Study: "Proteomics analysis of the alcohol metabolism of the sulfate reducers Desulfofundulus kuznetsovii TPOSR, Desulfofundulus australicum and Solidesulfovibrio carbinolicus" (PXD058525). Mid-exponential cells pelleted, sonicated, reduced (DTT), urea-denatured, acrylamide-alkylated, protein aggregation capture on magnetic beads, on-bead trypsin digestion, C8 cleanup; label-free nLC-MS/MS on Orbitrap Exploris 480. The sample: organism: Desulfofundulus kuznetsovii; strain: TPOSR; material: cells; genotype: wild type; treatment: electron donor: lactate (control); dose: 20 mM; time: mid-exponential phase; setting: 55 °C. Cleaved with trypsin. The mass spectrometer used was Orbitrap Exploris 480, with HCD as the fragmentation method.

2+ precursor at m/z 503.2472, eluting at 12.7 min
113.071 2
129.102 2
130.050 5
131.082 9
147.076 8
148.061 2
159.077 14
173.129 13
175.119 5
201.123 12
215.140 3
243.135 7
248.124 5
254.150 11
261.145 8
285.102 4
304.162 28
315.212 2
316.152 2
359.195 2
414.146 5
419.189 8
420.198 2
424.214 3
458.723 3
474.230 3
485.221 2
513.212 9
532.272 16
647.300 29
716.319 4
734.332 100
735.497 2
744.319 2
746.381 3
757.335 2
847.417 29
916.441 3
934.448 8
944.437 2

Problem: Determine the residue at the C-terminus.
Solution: R, that is, arginine.

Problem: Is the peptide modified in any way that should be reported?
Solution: Negative.

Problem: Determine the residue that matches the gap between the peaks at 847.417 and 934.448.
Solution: Subtraction gives 87.031, which matches the residue mass of serine (S) (87.032).

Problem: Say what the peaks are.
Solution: a2 (131.082), b2 (159.077), internal SL-CO (173.129), y1 (175.119), internal SL (201.123), b3-H2O (254.150), y2 (304.162), internal LSD (316.152), b4 (359.195), y3 (419.189), y7++ (424.214), y8-H2O++ (458.723), y4 (532.272), y5 (647.300), y6-H2O (716.319), y6 (734.332), y7 (847.417), y8-H2O (916.441), y8 (934.448)

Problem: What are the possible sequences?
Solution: ASLSDIDER, 99%

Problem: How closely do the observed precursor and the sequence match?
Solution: The error is +2.4 ppm relative to the theoretical m/z of 503.2460.